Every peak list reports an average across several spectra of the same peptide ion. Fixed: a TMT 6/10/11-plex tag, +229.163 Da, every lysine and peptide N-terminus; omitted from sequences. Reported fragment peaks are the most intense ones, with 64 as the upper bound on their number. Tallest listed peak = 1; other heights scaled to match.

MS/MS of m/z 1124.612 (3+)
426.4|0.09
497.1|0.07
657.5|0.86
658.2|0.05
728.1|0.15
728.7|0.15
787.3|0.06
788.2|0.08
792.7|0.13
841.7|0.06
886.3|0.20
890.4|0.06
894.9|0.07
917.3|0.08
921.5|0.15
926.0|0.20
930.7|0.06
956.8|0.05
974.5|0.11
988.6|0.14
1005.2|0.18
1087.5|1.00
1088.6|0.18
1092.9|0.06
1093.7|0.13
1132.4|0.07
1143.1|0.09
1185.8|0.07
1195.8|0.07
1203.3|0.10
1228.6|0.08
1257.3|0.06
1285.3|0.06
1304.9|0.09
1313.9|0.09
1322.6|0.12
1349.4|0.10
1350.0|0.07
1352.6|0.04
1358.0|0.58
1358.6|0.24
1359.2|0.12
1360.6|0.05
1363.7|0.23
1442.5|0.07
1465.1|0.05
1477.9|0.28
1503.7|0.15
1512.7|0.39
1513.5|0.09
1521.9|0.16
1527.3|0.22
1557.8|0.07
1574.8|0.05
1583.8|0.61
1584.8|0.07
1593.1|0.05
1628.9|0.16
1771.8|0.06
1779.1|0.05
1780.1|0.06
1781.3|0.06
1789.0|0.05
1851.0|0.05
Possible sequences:
- YTPVGGGLIPTGAVAPVAGTPYDFLAPAAVGSR - strong, 90%
PTMs: only the fixed ones; Calculated monoisotopic mass: 3370.8128 Da; Order not shown by the fragments: Y1-L8, P10-V14, P16-V17, G19-T20, P21-D23, F24-L25, P27-A28, G31-R33
Identified fragments: b9 1087.5, y7 657.5, b15 1583.8, b26^2 1358.0, b14 1512.7, b29^2 1477.9, y13 1363.7, b30^2 1527.3, b18^2 926.0, b9 M+1 1088.6, b20^2 1005.2, y15 1521.9, y15-H2O 1503.7, y19-H2O^2 921.5, y10 988.6, b15^2 792.7, b25^2 1322.6, b8 974.5, b26-H2O^2 1349.4, b14 M+1 1513.5, y24^2 1143.1, b28^2 1442.5, y18^2 894.9, b15 M+1 1584.8, b17^2 890.4, b24-H2O^2 1257.3, y19^2 930.7, b17 M+1 1781.3, b17 1780.1, y18-NH3 1771.8, b18 1851.0, y16-H2O 1574.8, y18 1789.0

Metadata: Sample origin: Zea mays. Which fragmentation method? CID. The fragment scans are low resolution (about ±0.5 m/z).